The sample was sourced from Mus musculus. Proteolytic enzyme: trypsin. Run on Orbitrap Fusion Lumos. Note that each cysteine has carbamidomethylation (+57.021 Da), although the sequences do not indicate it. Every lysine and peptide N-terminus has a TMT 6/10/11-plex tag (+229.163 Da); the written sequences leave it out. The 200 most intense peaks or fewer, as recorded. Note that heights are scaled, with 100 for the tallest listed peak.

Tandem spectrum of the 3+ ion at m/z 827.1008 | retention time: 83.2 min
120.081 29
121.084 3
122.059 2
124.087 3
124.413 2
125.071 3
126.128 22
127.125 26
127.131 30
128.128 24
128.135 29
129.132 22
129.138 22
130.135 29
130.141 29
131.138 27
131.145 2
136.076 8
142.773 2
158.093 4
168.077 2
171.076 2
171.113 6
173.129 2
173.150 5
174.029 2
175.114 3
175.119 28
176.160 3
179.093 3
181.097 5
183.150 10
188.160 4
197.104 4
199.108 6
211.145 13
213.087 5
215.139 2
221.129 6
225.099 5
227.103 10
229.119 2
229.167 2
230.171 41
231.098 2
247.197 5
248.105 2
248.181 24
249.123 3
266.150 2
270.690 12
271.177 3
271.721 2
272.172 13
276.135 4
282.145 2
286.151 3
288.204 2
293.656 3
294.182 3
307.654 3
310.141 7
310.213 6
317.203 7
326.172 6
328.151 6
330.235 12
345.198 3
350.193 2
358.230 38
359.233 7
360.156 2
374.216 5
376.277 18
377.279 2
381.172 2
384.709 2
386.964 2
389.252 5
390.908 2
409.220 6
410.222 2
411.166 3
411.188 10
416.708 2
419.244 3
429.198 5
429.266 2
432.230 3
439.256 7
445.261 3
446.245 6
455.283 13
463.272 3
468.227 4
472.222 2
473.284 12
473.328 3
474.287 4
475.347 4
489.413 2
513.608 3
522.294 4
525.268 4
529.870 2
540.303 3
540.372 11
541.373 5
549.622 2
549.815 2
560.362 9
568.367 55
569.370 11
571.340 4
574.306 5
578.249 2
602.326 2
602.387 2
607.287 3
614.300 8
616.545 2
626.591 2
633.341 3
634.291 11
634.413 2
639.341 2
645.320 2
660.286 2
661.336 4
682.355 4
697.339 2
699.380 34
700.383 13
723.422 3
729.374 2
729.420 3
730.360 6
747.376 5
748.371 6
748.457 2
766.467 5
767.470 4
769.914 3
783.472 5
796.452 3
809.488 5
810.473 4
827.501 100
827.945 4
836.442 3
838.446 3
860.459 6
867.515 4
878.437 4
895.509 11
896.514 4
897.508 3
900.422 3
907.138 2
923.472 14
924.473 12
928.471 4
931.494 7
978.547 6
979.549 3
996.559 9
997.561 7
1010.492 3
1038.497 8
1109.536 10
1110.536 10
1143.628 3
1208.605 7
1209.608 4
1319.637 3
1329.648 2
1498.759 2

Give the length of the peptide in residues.
20 residues in total.

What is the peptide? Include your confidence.
1. QPIPTETFQVADSHPEVAQR - 99%

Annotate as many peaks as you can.
120.081 imm(F), 121.084 imm(F) iso1, 126.128 reporter ion, 127.125 reporter ion, 127.131 reporter ion, 128.128 reporter ion, 128.135 reporter ion, 129.132 reporter ion, 129.138 reporter ion, 130.135 reporter ion, 130.141 reporter ion, 131.138 reporter ion, 131.145 reporter ion, 158.093 y1-NH3, 171.113 internal-VA, 175.119 y1, 181.097 internal-PT-H2O, 183.150 internal-PI-CO, 197.104 internal-SH-CO, 199.108 internal-PT, 211.145 internal-PI, 213.087 internal-TE-H2O, 221.129 internal-TF-CO, 225.099 internal-SH, 227.103 internal-PE, 229.119 internal-EV, 230.171 intact tag, 231.098 internal-TE, 249.123 internal-TF, 276.135 internal-FQ, 286.151 y2-NH3, 310.141 internal-PTE-H2O, 326.172 internal-PEV, 328.151 internal-PTE, 330.235 a1, 350.193 y6++, 358.230 b1, 359.233 b1 iso1, 374.216 y3, 411.166 internal-ADSH, 429.198 internal-PTET, 455.283 b2, 473.284 y4, 474.287 y4 iso1, 525.268 internal-PEVAQ, 540.372 a3, 541.373 a3 iso1, 568.367 b3, 569.370 b3 iso1, 602.326 y5, 639.341 internal-PIPTET, 682.355 y6-NH3, 699.380 y6, 700.383 y6 iso1, 748.457 b5-H2O, 766.467 b5, 767.470 b5 iso1, 836.442 y7, 867.515 a6, 895.509 b6, 896.514 b6 iso1, 923.472 y8, 924.473 y8 iso1, 978.547 b7-H2O, 979.549 b7-H2O iso1, 996.559 b7, 997.561 b7 iso1, 1038.497 y9, 1109.536 y10, 1110.536 y10 iso1, 1143.628 b8, 1208.605 y11, 1209.608 y11 iso1, 1319.637 y12-NH3

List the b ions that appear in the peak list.
b1, b2, b3, b5, b6, b7 and b8.

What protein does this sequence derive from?
Semaphorin-7A (Sema7a, Q9QUR8), residues 369 to 388.

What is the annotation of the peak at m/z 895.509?
m/z 895.509 is due to b6, that is, the first 6 residues (QPIPTE), charge 1+.